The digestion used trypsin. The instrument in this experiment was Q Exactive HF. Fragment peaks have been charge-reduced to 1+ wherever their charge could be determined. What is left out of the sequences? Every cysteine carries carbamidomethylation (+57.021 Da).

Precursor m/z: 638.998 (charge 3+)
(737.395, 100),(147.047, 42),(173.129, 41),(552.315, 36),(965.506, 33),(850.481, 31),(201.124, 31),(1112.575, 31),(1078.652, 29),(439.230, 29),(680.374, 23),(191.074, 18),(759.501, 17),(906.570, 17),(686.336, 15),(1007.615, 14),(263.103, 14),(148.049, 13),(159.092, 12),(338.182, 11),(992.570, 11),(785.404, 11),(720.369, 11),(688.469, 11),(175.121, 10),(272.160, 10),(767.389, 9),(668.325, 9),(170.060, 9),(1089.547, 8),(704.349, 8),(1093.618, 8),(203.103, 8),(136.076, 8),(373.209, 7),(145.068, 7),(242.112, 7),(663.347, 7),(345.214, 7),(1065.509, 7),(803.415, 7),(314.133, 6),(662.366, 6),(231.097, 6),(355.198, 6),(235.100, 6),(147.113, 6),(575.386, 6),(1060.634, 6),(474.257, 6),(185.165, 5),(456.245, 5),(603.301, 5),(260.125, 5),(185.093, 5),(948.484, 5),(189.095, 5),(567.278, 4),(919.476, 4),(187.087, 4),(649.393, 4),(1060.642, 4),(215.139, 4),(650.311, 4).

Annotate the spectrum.
175.121: y1 | 338.182: y2 | 439.230: y3 | 552.315: y4 | 680.374: y5 | 737.395: y6 | 850.481: y7 | 965.506: y8 | 1112.575: y9 | 203.103: b2 | 260.125: b3 | 373.209: b4 | 474.257: b5 | 603.301: b6 | 704.349: b7 | 803.415: b8 | 1065.509: b10 | 662.366: y5-H2O | 663.347: y5-NH3 | 720.369: y6-NH3 | 948.484: y8-NH3 | 185.093: b2-H2O | 242.112: b3-H2O | 355.198: b4-H2O | 456.245: b5-H2O | 686.336: b7-H2O | 785.404: b8-H2O | 345.214: a4 | 173.129: internal TV-CO | 201.124: internal TV | 215.139: internal IT | 231.097: internal TE | 263.103: internal FD | 272.160: internal TGI | 136.076: imm. Y

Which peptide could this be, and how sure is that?
TTGITETVFDLGQLTYR
Certainty: 0.99

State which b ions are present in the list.
b2, b3, b4, b5, b6, b7, b8 and b10.